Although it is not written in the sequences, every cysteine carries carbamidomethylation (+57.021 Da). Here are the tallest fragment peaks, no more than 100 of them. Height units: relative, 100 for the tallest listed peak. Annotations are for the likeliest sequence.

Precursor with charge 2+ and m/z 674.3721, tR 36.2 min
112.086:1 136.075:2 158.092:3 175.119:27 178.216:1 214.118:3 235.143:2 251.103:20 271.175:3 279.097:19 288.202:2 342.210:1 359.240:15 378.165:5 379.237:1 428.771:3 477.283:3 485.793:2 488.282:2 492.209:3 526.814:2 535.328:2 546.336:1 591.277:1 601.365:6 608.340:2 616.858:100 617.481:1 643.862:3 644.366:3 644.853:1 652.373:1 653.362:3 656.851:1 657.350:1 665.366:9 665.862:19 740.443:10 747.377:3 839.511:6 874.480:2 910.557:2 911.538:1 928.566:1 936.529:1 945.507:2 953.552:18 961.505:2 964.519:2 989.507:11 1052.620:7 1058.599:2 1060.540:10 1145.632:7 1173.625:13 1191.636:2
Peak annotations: R-NH3 immonium = 112.086; Y immonium = 136.075; y1-NH3 = 158.092; y1 = 175.119; int(VN) = 214.118; a2 = 251.103; y2-NH3 = 271.175; b2 = 279.097; y2 = 288.202; y3-NH3 = 342.210; y3 = 359.240; b3 = 378.165; y6^2 = 379.237; y7^2 = 428.771; y8-NH3^2 = 477.283; y8^2 = 485.793; y4 = 488.282; b4 = 492.209; y9-NH3^2 = 526.814; y9^2 = 535.328; b5 = 591.277; y5 = 601.365; y10-NH3^2 = 608.340; y10^2 = 616.858; precursor-H2O^2 = 665.366; precursor-NH3^2 = 665.862; y6-NH3 = 740.443; b6 = 747.377; y7-NH3 = 839.511; y8-NH3 = 953.552; a8 = 961.505; b8 = 989.507; y9-NH3 = 1052.620; b9 = 1060.540; a10 = 1145.632; b10 = 1173.625
Matches:
  DYVNVRLEAIR | 0.99
Precursor mass error: -0.7 ppm | Explained intensity: 91%

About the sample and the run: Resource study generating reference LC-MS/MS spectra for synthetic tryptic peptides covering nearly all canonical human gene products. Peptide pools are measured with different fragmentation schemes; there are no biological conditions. Sample conditions: run type: standard. Peptide fragmentation: HCD. Origin: chemical peptide synthesis.